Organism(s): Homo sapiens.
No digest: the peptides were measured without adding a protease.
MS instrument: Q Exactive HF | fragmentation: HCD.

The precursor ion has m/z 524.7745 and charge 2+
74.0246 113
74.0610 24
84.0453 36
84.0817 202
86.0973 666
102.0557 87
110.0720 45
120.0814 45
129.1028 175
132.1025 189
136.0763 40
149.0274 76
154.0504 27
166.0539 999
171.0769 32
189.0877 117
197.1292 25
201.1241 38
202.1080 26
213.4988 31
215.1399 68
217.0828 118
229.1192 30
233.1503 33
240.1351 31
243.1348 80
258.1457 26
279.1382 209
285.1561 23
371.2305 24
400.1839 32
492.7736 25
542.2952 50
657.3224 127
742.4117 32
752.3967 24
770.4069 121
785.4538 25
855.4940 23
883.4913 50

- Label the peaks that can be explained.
  166.0539 is y1+ +M[Oxidation]; 279.1382 is y2+ +I; 258.1457 is b2+ +KE; 542.2952 is b5+ +NGI; 657.3224 is b6+ +D; 770.4069 is b7+ +I; 883.4913 is b8+ +I; 215.1399 is y2-CH4SO+; 240.1351 is b2-H2O+; 752.3967 is b7-H2O+; 742.4117 is a7+; 855.4940 is a8+; 492.7736 is parent-CH4SO++; 201.1241 is internal ID-CO; 229.1192 is internal ID; 285.1561 is internal NGI; 400.1839 is internal NGID; 84.0453 is imm(E-H2O); 84.0817 is imm(K-NH3); 86.0973 is imm(L/I); 102.0557 is imm(E)

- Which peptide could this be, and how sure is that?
  KENGIDIIM[Oxidation] - high

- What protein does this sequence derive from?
  Unconventional myosin-X (MYO10, Q9HD67), residues 1275 to 1283.

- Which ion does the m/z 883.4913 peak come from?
  The peak at m/z 883.4913 is the ion b8+, which here means the first 8 residues (KENGIDII), charge 1+.